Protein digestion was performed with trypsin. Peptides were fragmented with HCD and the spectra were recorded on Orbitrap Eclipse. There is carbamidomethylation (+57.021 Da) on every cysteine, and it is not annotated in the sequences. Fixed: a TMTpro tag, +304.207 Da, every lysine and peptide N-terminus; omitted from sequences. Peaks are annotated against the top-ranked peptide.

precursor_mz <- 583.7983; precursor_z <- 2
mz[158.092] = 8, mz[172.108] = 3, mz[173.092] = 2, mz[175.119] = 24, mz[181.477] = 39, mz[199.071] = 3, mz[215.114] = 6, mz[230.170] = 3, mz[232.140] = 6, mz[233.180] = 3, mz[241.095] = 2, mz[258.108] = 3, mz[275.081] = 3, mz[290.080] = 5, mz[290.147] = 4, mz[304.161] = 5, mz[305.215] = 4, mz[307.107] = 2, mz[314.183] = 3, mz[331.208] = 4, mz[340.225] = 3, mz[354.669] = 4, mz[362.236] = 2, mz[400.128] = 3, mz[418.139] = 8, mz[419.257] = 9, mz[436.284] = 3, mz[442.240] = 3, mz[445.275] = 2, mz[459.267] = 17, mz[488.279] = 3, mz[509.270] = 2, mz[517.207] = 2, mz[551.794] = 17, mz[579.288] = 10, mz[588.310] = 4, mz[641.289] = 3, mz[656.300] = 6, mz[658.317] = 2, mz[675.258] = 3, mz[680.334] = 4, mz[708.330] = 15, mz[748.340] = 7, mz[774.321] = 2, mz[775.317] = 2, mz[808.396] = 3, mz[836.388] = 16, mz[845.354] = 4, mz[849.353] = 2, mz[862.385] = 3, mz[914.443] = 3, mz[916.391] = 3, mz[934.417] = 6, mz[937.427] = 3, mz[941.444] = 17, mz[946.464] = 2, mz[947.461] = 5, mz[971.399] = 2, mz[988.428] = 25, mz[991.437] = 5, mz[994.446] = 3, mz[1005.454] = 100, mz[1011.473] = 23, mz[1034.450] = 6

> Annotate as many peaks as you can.
158.092 = y1-NH3; 175.119 = y1; 215.114 = y2-NH3; 232.140 = y2; 305.215 = cleaved tag; 314.183 = y3-NH3; 331.208 = y3; 400.128 = internal CEQ-H2O; 418.139 = internal CEQ; 419.257 = b1; 442.240 = y4-NH3; 459.267 = y4; 517.207 = internal CEQV; 579.288 = b2; 588.310 = y5; 680.334 = a3; 708.330 = b3; 748.340 = y6; 808.396 = a4; 836.388 = b4

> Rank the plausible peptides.
1) NCEQVGR, 99%

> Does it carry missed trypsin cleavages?
No site was missed.

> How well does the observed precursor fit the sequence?
Calc. m/z 583.7990, error -1.2 ppm.

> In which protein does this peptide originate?
Peregrin (Brpf1, B2RRD7, Mus musculus), residues 568 to 574.

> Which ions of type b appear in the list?
b1, b2, b3 and b4.